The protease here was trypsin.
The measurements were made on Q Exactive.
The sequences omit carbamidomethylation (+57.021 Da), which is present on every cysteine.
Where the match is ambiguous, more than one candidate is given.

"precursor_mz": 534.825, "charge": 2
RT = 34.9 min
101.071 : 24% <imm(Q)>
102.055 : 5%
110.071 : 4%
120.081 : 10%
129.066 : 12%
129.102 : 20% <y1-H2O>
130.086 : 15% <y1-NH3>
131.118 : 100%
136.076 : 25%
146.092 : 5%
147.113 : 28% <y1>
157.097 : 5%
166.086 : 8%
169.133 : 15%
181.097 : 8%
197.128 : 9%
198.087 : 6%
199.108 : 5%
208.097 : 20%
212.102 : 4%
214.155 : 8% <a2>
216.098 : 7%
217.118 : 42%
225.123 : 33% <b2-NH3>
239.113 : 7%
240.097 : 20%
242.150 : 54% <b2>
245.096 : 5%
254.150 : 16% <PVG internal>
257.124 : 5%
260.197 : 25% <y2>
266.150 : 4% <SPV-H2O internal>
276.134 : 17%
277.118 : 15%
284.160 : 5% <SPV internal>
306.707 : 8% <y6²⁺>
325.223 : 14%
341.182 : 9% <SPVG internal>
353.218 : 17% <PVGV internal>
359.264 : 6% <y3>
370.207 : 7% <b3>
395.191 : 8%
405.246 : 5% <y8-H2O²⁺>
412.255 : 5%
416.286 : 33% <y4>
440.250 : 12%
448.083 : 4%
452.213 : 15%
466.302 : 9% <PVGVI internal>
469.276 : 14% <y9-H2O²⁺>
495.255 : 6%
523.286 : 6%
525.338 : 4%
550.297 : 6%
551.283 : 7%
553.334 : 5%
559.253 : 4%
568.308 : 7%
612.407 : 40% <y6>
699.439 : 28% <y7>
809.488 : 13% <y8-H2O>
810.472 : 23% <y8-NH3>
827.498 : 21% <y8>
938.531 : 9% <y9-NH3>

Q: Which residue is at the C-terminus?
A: Lysine, symbol K.

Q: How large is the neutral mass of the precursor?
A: 1067.635 Da; that is (m/z − 1.00728) times 2.

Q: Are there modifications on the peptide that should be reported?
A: The answer is no.

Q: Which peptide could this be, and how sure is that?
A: LQQSPVGVIK
Est. probability: 99%

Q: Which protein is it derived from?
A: Cytochrome b6-f complex subunit PetP (Synpcc7942_2086, Q31LF3), residues 24 to 33.

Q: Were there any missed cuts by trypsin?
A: No missed cleavages.